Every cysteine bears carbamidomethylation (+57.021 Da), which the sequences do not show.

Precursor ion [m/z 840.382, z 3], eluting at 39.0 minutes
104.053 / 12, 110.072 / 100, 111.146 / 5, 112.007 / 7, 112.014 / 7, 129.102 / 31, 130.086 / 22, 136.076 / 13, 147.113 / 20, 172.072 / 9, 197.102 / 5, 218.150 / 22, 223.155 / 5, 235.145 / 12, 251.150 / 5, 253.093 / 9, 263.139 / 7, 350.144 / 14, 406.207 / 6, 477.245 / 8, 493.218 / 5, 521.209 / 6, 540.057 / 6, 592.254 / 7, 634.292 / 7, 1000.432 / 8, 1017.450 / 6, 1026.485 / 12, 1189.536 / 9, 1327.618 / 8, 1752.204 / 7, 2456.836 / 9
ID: GNPDHIEASNASHYGEYSIAGMAK, good, 90%
Mods: none; Formula: C107H159N31O38S; Intensity explained: 78%; Bonds covered: 9 of 23; Protein match: Glycine reductase complex selenoprotein GrdB2 (TPE_2133, S5ZPS2); Residues: 240-263
Peak labels: Imm-H 110.07, y1-18 129.10, y2 218.15, y1-17 130.09, y1 147.11, PDH internal 350.14, Imm-Y 136.08, Imm-M 104.05, y10 1026.49, y11 1189.54, DH internal 253.09, b2 172.07, y5 477.25, b6 634.29, b10-18 1017.45, b5 521.21, y4 406.21, HI-28 internal 223.16, HI internal 251.15

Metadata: Sample conditions: organism: Treponema pedis; material: cell pellet. The proteins were cleaved with trypsin. These spectra were measured on Q Exactive.